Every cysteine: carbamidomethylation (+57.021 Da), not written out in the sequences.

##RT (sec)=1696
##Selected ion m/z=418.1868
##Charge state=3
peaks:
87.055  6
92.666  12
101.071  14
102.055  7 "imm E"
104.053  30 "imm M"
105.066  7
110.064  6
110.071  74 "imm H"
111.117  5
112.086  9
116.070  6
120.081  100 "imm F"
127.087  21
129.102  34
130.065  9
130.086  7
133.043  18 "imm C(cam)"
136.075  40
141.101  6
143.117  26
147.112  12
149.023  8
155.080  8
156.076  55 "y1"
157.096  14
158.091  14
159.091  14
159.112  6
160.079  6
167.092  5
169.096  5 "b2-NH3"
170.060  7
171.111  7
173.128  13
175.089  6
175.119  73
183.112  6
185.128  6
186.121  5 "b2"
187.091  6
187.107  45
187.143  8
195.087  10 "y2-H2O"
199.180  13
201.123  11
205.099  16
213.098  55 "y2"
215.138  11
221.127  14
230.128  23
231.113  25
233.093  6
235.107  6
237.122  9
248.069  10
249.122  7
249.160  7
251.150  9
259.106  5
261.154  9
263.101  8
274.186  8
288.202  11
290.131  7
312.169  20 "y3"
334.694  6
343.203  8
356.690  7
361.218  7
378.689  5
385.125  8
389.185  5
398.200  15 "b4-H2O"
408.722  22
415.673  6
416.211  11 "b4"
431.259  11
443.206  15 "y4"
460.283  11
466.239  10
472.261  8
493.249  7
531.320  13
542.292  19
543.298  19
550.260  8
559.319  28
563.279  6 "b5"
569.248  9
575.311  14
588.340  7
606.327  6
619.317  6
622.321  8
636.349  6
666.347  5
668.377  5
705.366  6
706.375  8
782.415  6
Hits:
* KGETFSCMVGH, 99%
Chemical formula: C52H81N15O17S2
Share of listed intensity explained: 30%
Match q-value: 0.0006
Peptide ends: one end was not made by the enzyme
Stretches of unproven order: K1-G2, E3-T4, S6-C7

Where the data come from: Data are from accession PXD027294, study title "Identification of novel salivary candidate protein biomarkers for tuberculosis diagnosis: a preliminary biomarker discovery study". Species of origin: Homo sapiens. Recorded for this sample: material: saliva. Digestion protease: trypsin. Precursors were fragmented using HCD; instrument: Q Exactive.